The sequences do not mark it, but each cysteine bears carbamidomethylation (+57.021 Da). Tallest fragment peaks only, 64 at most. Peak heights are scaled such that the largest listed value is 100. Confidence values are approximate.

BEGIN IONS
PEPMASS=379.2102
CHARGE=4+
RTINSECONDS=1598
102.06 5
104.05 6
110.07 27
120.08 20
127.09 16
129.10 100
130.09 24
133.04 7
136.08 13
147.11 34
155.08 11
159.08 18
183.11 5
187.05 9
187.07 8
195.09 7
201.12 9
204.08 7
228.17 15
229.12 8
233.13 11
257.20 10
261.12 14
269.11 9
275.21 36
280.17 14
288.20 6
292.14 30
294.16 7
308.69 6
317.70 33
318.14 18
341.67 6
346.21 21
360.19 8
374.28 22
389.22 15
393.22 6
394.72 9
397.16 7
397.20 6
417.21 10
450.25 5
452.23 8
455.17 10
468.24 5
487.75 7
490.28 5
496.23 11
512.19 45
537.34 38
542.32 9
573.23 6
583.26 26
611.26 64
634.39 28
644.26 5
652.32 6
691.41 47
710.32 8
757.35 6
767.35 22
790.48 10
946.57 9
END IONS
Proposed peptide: IDAMHGVVGPYVKK (prob. 0.99)
Molecular formula: C69H112N18O18S | Mass error: -0.4 ppm | Matched intensity: 53% | Backbone bonds with an ion: 10 of 13 | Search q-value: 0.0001 | From protein: Phosphoglucomutase-1 (PGM1, P36871) | Protein's organism: Homo sapiens | Measured neutral mass: 1512.812 Da
Annotation:
  147.11 y1
  275.21 y2
  374.28 y3
  537.34 y4
  634.39 y5
  317.70 y5^2
  691.41 y6
  346.21 y6^2
  790.48 y7
  946.57 y9
  542.32 y10^2
  229.12 b2
  129.10 y1-H2O
  130.09 y1-NH3
  257.20 y2-H2O
  201.12 a2
  294.16 internal-HGV
  318.14 internal-GPY
  360.19 internal-PYV
  393.22 internal-HGVV
  397.16 internal-AMHG
  417.21 internal-VGPY
  455.17 internal-DAMH
  104.05 M immonium
  110.07 H immonium
  136.08 Y immonium

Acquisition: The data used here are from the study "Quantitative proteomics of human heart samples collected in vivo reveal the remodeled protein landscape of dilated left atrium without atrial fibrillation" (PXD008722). The sample was prepared from Homo sapiens. The sample: material: right atrium biopsy; clinical group: mitral valve regurgitation; fraction: 4. The proteins underwent trypsin digestion. Note that the data were acquired on Q Exactive with HCD fragmentation.